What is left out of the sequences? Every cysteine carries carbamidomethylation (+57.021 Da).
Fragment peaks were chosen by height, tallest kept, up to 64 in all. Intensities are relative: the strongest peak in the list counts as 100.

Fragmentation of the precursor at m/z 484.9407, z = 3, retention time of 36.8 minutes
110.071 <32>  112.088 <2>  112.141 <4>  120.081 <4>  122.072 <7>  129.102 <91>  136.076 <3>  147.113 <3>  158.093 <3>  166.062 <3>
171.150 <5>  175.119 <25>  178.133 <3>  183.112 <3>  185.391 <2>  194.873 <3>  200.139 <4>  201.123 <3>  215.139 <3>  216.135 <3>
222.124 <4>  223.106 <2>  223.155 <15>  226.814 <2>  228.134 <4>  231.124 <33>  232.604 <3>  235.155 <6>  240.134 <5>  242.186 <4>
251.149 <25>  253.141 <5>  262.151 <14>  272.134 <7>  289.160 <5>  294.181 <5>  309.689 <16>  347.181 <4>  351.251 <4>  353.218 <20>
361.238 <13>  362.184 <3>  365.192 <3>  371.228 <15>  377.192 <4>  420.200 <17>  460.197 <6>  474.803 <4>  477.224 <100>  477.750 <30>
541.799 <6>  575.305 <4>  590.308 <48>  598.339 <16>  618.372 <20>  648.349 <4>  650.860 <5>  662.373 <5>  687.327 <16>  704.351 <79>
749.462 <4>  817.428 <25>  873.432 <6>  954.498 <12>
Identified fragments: 175.119 (y1+), 289.160 (y2+), 420.200 (y3+), 477.224 (y4+), 590.308 (y5+), 704.351 (y6+), 817.428 (y7+), 954.498 (y8+), 477.750 (y8++), 541.799 (y9++), 598.339 (y10++), 371.228 (b3+), 749.462 (b6+), 158.093 (y1-NH3+), 272.134 (y2-NH3+), 460.197 (y4-NH3+), 687.327 (y6-NH3+), 240.134 (b2-H2O+), 353.218 (b3-H2O+), 618.372 (b5-H2O+), 309.689 (b5-H2O++), 200.139 (internal LN-CO), 223.155 (internal HL-CO), 228.134 (internal LN), 242.186 (internal KL), 251.149 (internal HL), 365.192 (internal HLN), 110.071 (imm(H)), 112.088 (imm(R-NH3))
What it could be:
1. Q[+0.9840]KLKHLNLGMNR 0.99
Mods: deamidation on Q1
Molecular formula: C62H109N21O17S
Precursor error: -1.9 ppm
Intensity explained: 68%
Bond coverage: 10 of 11
Species: Homo sapiens
Measured neutral mass: 1451.800 Da
Residues the ladder does not order: Q1-K2

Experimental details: Taxon: Homo sapiens. Frag. method: HCD.